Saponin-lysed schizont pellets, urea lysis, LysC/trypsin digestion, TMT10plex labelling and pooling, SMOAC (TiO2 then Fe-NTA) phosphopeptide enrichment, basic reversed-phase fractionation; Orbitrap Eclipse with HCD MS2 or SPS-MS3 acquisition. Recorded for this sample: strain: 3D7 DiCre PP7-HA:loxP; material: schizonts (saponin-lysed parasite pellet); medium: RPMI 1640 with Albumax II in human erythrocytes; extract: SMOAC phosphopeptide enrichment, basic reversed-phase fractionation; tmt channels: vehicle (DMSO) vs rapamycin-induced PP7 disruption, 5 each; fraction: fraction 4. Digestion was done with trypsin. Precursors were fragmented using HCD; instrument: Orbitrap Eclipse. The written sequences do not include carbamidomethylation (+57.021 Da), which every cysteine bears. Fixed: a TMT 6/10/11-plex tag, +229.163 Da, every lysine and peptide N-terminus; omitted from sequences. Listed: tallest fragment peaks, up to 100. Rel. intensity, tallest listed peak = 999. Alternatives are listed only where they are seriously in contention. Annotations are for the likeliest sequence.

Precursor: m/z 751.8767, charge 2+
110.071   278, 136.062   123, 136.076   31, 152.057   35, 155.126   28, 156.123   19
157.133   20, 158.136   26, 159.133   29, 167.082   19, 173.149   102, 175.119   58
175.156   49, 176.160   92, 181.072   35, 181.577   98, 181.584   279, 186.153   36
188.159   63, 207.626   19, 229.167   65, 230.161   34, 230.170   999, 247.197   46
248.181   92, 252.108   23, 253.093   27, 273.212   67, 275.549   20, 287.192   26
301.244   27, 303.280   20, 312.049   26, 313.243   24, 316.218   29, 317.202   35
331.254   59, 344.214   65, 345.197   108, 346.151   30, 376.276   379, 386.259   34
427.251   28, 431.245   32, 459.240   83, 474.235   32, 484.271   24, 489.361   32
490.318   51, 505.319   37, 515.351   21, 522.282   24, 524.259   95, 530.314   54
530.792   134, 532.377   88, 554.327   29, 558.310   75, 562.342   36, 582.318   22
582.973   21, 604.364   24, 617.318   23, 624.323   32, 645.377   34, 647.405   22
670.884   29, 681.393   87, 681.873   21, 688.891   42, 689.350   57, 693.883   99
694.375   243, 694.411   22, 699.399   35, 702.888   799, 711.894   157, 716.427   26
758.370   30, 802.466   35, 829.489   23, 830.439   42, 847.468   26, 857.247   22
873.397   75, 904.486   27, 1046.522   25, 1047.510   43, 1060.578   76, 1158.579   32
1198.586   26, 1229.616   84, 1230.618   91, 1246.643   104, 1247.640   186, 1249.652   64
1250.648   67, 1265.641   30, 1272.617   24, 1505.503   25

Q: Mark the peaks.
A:
ion	m/z
y1 +K	376.276
y2 +R	532.377
y3 +D	647.405
b1 +D	345.197
b2 +N	459.240
b3 +V	558.310
b4 +M	689.350
y2-NH3	515.351
y4-H3PO4	716.427
y5-H3PO4	847.468
y7-H3PO4	1060.578
y7-H3PO4^2+	530.792
b5-H3PO4	758.370
b6-H3PO4	873.397
a1	317.202
a2	431.245
a3	530.314
p-H3PO4^2+	702.888
whole tag	230.170

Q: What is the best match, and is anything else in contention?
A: DNVMS(+79.97)DRK
Match probability: 99%

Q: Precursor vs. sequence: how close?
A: Theoretical m/z 751.8756; mass error +1.5 ppm.

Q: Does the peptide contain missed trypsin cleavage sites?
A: 1; cleavage was missed after R7.

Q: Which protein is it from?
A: Phosphoinositide-binding protein, putative (PF3D7_0720700, Q8IBP4), residues 1613 to 1620.

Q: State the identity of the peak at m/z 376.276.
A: m/z 376.276, ion y1, the last residue (K), charge 1+.